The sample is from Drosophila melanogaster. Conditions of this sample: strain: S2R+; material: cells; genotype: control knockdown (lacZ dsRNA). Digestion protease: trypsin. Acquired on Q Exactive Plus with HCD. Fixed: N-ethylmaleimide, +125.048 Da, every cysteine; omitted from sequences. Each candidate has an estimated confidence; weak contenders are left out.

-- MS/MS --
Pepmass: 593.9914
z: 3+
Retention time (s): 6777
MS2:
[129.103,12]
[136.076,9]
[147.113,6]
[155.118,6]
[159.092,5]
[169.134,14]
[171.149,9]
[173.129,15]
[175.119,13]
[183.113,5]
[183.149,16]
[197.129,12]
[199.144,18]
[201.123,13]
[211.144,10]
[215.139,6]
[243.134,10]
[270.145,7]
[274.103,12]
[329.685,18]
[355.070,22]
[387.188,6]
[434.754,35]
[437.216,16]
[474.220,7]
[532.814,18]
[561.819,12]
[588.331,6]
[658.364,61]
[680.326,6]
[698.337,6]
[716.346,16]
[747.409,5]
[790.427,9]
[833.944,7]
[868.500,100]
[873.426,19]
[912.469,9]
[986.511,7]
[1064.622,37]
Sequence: LSSGELEPVPLPNSGKR
Est. probability: 0.90
PTMs: none
Molecular formula: C77H130N22O26
Intensity explained: 76%
Bonds covered: 7 of 16
Source protein: Leucine-rich PPR motif-containing protein, mitochondrial (bsf, Q9VJ86)
Observed mass: 1778.952 Da
Order not fixed by the main ion series: S3-E5, L6-E7, P8-V9, P10-L11, P12-K16
Peak identities:
ion	m/z
y1	175.119
y6	658.364
y6^2+	329.685
y8	868.500
y8^2+	434.754
y10	1064.622
y10^2+	532.814
y15^2+	790.427
y16^2+	833.944
b2	201.123
b5	474.220
b7	716.346
b9	912.469
y11-H2O^2+	588.331
b2-H2O	183.113
b3-H2O	270.145
b7-H2O	698.337
a2	173.129
int PV-CO	169.134
int PL-CO	183.149
int PV	197.129
int PL	211.144
int EL-CO	215.139
int EL	243.134
int SGE	274.103
int SGEL	387.188